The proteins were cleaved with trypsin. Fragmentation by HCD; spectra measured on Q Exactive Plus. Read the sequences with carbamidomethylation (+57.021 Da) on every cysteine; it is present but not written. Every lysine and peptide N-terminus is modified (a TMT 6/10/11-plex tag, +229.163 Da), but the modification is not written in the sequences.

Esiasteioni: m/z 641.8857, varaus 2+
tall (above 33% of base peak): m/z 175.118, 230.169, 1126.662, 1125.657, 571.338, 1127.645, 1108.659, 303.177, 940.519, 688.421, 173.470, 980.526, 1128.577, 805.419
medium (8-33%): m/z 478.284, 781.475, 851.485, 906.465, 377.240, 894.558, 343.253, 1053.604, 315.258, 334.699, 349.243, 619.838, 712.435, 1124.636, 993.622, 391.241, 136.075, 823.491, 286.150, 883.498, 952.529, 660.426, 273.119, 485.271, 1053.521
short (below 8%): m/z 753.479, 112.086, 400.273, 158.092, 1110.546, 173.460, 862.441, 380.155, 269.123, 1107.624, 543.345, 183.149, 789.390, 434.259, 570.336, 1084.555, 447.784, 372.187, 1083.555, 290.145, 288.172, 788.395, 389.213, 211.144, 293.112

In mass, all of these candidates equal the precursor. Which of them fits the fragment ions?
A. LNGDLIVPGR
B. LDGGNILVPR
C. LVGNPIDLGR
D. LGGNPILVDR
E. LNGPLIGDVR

Which one? D, LGGNPILVDR. The counts of b and y ions that match are 4 for A, 4 for B, 4 for C, 13 for D and 6 for E.

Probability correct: 99%
Annotated peaks:
175.118	y1
290.145	y2
389.213	y3
712.435	y6
883.498	y8
940.519	y9
343.253	b1
400.273	b2
571.338	b4
781.475	b6
894.558	b7
993.622	b8
1108.659	b9
158.092	y1-17
273.119	y2-17
372.187	y3-17
485.271	y4-17
315.258	a1
543.345	a4
753.479	a6
269.123	int(GNP)
112.086	immonium R-17
230.169	whole tag
Probably mixed in: FTPLYEQR, 2+, precursor 641.85. Ions: y2 303.177, b2 478.284, b4 688.421, y6 805.419, b5 851.485, y7 906.465, b6 980.526